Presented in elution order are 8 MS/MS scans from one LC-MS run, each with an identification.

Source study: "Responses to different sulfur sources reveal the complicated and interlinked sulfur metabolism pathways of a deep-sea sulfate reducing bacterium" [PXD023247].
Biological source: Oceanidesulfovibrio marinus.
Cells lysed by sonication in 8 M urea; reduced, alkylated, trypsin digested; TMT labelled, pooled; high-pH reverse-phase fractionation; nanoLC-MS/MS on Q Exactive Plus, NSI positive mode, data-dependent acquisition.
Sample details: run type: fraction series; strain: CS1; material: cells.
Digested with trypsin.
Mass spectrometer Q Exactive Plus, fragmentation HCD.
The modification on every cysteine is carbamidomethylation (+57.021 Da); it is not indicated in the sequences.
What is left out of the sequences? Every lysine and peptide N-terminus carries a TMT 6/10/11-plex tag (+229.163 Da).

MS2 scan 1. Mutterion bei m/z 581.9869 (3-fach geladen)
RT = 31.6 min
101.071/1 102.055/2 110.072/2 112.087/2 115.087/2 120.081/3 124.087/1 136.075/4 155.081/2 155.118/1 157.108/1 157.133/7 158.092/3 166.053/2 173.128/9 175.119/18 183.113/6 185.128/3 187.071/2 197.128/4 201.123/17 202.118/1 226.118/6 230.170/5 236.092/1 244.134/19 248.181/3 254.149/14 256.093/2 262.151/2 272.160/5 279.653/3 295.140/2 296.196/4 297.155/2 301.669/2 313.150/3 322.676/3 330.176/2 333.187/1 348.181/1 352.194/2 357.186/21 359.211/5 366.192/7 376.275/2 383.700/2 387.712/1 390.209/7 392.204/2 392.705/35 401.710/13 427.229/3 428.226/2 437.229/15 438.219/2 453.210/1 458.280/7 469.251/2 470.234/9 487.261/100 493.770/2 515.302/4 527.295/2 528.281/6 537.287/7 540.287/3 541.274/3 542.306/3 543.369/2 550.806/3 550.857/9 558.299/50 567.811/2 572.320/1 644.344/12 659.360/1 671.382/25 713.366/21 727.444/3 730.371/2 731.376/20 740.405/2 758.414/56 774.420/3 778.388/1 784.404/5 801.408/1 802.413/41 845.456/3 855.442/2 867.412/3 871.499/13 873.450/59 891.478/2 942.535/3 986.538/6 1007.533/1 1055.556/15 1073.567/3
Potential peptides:
* EVGESAAISLAPGASR (almost certain)
Bonds covered: 15 of 15
From protein: L-seryl-tRNA(Sec) selenium transferase (selA, A0ABX6NFL0)
Protein's organism: Oceanidesulfovibrio marinus
Peak assignments: 487.261 [y5], 873.450 [b7], 758.414 [y8], 558.299 [y6], 802.413 [b6], 671.382 [y7], 713.366 [b5-H2O], 731.376 [b5], 244.134 [y5++], 175.119 [y1], 201.123 [internal-IS], 1055.556 [b9-H2O], 254.149 [internal-AIS-H2O], 871.499 [y9], 644.344 [b4], 470.234 [y5-NH3], 173.128 [internal-IS-CO], 157.133 [internal-AI-CO], 390.209 [y4], 458.280 [b2], 226.118 [internal-APG], 986.538 [b8], 183.113 [internal-IS-H2O], 784.404 [b6-H2O], 272.160 [internal-AIS], 359.211 [b1], 230.170 [intact tag], 515.302 [b3], 550.806 [y12++], 1073.567 [b9], 540.287 [y6-H2O], 774.420 [a6], 942.535 [y10], 279.653 [y6++], 158.092 [y1-NH3], 313.150 [internal-PGAS], 845.456 [a7], 185.128 [internal-AI], 541.274 [y6-NH3], 740.405 [y8-H2O], 155.081 [internal-PG], 855.442 [b7-H2O], 262.151 [y2], 469.251 [y5-H2O], 102.055 [immonium E], 187.071 [internal-GE], 297.155 [internal-APGA], 112.087 [immonium R-NH3], 333.187 [y3], 157.108 [y1-H2O]

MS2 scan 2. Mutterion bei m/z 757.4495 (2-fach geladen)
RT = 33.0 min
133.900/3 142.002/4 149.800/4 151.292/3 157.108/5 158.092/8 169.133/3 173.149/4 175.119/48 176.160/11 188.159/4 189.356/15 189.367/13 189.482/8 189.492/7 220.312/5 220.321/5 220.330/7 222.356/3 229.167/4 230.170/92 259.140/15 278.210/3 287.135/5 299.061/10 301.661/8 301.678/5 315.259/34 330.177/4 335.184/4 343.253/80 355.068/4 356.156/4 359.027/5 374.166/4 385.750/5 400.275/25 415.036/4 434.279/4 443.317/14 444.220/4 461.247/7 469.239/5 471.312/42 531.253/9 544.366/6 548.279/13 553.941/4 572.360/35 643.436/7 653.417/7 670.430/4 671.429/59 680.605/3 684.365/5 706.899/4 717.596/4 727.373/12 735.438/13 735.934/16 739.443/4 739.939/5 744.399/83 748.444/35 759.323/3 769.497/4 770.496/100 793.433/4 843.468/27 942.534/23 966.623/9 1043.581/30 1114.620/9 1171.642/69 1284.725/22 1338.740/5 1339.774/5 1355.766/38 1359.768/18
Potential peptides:
* LGATVVPVSGGATR (almost certain)
Bonds covered: 9 of 13
Peak assignments: 770.496 [b6], 230.170 [intact tag], 744.399 [y8], 343.253 [b1], 1171.642 [y13], 671.429 [b5], 175.119 [y1], 471.312 [b3], 572.360 [b4], 748.444 [prec-H2O++], 315.259 [a1], 1043.581 [y11], 843.468 [y9], 400.275 [b2], 942.534 [y10], 259.140 [y2-NH3], 443.317 [a3], 548.279 [y6], 727.373 [y8-NH3], 1114.620 [y12], 966.623 [b8], 531.253 [y6-NH3], 158.092 [y1-NH3], 461.247 [y5], 643.436 [a5], 653.417 [b5-H2O], 544.366 [a4], 1339.774 [b13], 287.135 [internal-GGAT], 157.108 [y1-H2O], 469.239 [internal-PVSGGA], 330.177 [y3-NH3], 444.220 [y5-NH3]

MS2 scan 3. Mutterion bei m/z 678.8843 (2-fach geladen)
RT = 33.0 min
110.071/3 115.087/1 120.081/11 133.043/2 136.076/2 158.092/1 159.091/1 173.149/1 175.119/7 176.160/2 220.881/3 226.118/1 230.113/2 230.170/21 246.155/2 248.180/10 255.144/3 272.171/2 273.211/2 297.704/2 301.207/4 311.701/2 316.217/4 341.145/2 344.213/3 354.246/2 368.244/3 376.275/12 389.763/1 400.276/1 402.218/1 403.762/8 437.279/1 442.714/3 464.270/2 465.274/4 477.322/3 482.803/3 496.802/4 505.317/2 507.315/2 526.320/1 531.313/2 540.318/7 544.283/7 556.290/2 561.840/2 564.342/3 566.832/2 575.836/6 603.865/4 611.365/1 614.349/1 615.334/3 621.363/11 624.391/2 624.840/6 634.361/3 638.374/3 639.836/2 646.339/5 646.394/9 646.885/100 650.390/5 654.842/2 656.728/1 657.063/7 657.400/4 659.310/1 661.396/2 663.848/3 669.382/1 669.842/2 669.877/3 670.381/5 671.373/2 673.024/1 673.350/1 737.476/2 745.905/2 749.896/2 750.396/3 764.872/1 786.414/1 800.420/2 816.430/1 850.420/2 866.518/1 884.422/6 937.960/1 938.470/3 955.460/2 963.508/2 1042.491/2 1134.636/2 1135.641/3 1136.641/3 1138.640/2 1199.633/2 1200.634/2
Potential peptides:
* NM[Oxidation]ELFTK (highly likely)
Bonds covered: 6 of 6
Peak assignments: 646.885 [prec-CH4SO++], 230.170 [intact tag], 376.275 [y1], 120.081 [immonium F], 670.381 [prec-H2O++ 13C], 316.217 [a1], 344.213 [b1], 669.877 [prec-H2O++], 477.322 [y2], 624.391 [y3], 556.290 [b3-CH4SO], 737.476 [y4], 866.518 [y5]

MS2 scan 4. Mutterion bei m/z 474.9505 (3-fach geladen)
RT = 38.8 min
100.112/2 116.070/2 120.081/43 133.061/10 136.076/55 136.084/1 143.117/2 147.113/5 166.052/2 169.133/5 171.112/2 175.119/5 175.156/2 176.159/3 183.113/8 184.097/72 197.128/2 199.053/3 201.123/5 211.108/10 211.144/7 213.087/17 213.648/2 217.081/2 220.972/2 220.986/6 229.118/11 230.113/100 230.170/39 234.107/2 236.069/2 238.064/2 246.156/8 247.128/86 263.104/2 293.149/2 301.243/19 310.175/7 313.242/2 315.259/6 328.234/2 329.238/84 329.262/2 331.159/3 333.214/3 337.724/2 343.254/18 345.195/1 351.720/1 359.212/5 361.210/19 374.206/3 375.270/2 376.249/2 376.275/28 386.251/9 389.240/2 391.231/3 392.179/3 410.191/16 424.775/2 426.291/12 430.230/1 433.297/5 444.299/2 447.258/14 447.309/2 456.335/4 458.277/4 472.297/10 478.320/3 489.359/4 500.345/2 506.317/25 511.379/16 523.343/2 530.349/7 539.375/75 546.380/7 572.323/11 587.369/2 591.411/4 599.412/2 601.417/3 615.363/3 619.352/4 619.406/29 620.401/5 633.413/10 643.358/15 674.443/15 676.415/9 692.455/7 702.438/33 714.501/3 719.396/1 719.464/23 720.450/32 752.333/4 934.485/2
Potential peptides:
* DINAFSGIK (highly likely)
Bonds covered: 8 of 8
Peak assignments: 120.081 [immonium F], 230.170 [intact tag], 376.275 [y1], 643.358 [b4], 572.323 [b3], 633.413 [y4], 546.380 [y3], 489.359 [y2], 458.277 [b2], 615.363 [a4], 934.485 [b7], 345.195 [b1]

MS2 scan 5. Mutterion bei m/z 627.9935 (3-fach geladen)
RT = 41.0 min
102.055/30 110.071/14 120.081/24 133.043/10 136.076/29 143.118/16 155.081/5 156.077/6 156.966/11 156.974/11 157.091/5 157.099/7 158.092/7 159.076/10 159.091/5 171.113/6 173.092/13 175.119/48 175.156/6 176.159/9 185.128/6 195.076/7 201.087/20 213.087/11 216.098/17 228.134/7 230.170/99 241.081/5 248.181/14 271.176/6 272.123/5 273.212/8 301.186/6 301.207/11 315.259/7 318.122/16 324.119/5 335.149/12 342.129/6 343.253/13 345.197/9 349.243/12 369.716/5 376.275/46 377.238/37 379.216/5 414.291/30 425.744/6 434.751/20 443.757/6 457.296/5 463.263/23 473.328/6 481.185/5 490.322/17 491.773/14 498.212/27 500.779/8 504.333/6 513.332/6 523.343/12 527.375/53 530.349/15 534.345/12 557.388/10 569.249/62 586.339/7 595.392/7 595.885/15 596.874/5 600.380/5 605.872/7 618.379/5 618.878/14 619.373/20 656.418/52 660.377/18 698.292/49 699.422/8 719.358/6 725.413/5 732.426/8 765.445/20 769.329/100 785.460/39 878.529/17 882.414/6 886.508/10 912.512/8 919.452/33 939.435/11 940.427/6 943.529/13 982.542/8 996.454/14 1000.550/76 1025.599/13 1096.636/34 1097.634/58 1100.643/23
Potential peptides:
* ALLEETGGIAEAYCR (almost certain)
Bonds covered: 14 of 14
Peak assignments: 769.329 [y6], 230.170 [intact tag], 1000.550 [b8], 569.249 [y4], 527.375 [b3], 656.418 [b4], 698.292 [y5], 175.119 [y1], 785.460 [b5], 102.055 [immonium E], 414.291 [b2], 136.076 [immonium Y], 498.212 [y3], 216.098 [internal-TGG], 318.122 [y2-NH3], 996.454 [y9], 943.529 [b7], 335.149 [y2], 939.435 [y8], 301.207 [b1], 133.043 [immonium C(cam)], 886.508 [b6], 982.542 [b8-H2O], 273.212 [a1], 158.092 [y1-NH3], 228.134 [internal-GGI], 882.414 [y7], 272.123 [internal-AEA], 481.185 [y3-NH3]

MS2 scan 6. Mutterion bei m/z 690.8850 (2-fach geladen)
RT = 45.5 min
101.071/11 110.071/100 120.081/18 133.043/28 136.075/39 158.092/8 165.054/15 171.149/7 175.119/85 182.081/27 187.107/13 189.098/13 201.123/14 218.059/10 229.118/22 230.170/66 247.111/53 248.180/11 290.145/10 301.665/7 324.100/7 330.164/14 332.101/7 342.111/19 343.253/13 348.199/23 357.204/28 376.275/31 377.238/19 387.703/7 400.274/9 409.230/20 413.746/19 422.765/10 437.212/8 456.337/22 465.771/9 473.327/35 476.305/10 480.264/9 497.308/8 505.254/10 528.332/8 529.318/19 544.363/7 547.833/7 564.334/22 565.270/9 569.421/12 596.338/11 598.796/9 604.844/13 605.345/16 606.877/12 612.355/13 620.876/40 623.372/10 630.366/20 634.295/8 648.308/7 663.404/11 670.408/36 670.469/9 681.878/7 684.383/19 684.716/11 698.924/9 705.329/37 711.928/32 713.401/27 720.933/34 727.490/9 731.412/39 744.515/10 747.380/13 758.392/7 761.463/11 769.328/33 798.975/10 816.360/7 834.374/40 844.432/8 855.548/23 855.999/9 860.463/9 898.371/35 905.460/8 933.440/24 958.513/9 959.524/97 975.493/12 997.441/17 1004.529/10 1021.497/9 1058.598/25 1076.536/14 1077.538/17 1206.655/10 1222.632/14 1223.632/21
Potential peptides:
* FVFHGLFER (almost certain)
Bonds covered: 6 of 8
Peak assignments: 110.071 [immonium H], 175.119 [y1], 230.170 [intact tag], 409.230 [b5++], 377.238 [b1], 120.081 [immonium F], 1004.529 [y8], 1206.655 [b8], 476.305 [b2], 623.372 [b3], 465.771 [b6++], 158.092 [y1-NH3], 905.460 [y7], 758.392 [y6], 681.878 [prec-H2O++]

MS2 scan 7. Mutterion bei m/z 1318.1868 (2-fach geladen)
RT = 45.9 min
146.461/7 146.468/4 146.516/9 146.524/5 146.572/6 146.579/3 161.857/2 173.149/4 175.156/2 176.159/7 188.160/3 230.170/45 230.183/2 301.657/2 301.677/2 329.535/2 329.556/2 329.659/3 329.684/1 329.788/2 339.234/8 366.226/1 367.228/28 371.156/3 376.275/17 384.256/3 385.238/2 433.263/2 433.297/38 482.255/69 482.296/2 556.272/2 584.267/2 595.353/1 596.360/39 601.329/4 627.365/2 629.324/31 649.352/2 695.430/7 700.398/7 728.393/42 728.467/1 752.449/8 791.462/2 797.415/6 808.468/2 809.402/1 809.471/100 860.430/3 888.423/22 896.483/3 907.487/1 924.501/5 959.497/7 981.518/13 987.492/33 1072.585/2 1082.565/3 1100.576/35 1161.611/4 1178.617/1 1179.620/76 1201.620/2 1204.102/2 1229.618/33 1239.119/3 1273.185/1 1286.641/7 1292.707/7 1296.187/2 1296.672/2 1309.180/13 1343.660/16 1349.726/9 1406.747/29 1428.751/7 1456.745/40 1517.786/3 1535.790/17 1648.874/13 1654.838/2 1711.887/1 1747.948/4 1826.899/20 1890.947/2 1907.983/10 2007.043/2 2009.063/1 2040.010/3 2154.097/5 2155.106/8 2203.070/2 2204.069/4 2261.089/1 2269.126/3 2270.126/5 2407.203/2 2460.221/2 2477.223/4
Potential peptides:
* HDFVCVIEGGLPTGDGGVYGK (almost certain)
Bonds covered: 20 of 20
From protein: cytochrome-c3 hydrogenase (DQK91_07030, A0A6P1ZIM3)
Protein's organism: Oceanidesulfovibrio marinus
Peak assignments: 809.471 [y6], 1179.620 [y10], 482.255 [b2], 230.170 [intact tag], 728.393 [b4], 1456.745 [b11], 596.360 [y3], 433.297 [y2], 1100.576 [b7], 1229.618 [b8], 987.492 [b6], 629.324 [b3], 1406.747 [y13], 367.228 [b1], 888.423 [b5], 1826.899 [b15], 376.275 [y1], 1535.790 [y14], 1343.660 [b10], 1309.180 [prec-H2O++], 1648.874 [y15], 981.518 [y8], 1907.983 [y17], 1349.726 [y12], 2155.106 [y19 13C], 752.449 [y5], 339.234 [a1], 695.430 [y4], 1286.641 [b9], 959.497 [a6], 1428.751 [a11], 700.398 [a4], 1292.707 [y11], 924.501 [y7], 2154.097 [y19], 2270.126 [y20 13C], 1747.948 [y16], 2204.069 [b19 13C], 601.329 [a3], 1161.611 [y10-H2O], 1517.786 [y14-H2O], 860.430 [a5], 2040.010 [b18], 2269.126 [y20], 371.156 [internal-PTGD], 1082.565 [y9], 1072.585 [a7], 2203.070 [b19], 1890.947 [y17-NH3], 1201.620 [a8], 2007.043 [y18], 1654.838 [b13]

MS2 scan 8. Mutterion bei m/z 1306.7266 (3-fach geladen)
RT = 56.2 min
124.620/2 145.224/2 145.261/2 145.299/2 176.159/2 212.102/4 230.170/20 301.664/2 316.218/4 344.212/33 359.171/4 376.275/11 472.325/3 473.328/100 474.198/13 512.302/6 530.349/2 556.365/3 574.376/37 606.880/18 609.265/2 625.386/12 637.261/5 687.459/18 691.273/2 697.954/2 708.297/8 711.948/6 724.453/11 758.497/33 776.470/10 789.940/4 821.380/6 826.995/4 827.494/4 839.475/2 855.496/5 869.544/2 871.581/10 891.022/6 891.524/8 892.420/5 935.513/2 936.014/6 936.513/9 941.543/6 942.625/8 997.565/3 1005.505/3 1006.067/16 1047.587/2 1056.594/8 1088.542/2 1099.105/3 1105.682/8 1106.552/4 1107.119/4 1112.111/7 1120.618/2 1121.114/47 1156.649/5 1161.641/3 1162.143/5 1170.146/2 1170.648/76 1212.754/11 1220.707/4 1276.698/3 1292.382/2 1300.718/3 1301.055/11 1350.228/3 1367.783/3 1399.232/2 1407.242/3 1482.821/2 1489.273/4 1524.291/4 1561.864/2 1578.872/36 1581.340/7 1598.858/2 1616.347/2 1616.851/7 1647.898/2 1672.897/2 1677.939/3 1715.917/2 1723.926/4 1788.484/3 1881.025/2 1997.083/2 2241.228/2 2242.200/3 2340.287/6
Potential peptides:
* NPALVMKPIETQTETEVPNFDYAIALTPK (almost certain)
Bonds covered: 25 of 28
From protein: Pyruvate:ferredoxin oxidoreductase (nifJ, A0ABX6NC80)
Protein's organism: Oceanidesulfovibrio marinus
Peak assignments: 473.328 [y2], 1170.648 [b17++], 1121.114 [b16++], 574.376 [y3], 1578.872 [y12], 758.497 [y5], 344.212 [b1], 230.170 [intact tag], 687.459 [y4], 606.880 [b7++], 1006.067 [b14++], 474.198 [internal-PNFD], 625.386 [b4], 1212.754 [b7], 724.453 [b5], 376.275 [y1], 1301.055 [prec-NH3+++], 871.581 [y6], 776.470 [b10++], 1105.682 [y8], 1056.594 [b15++], 942.625 [y7], 708.297 [internal-PNFDYA], 891.524 [b12++ 13C], 1112.111 [b16-H2O++], 891.022 [b12++], 941.543 [b13++], 512.302 [b3], 711.948 [b9++], 2340.287 [b17], 1162.143 [b17-NH3++], 855.496 [b6], 637.261 [internal-PNFDY], 827.494 [b11++ 13C], 212.102 [internal-PN], 1220.707 [y9], 789.940 [y12++], 316.218 [a1], 359.171 [internal-PNF], 826.995 [b11++], 1524.291 [b23++], 1677.939 [y13], 1407.242 [b21++], 1161.641 [b17-H2O++], 1300.718 [prec-H2O+++], 556.365 [y3-H2O], 1367.783 [y10], 869.544 [internal-PALVMK], 2241.228 [b16], 1672.897 [b26++], 839.475 [y13++], 1616.347 [b25++], 1047.587 [b15-H2O++]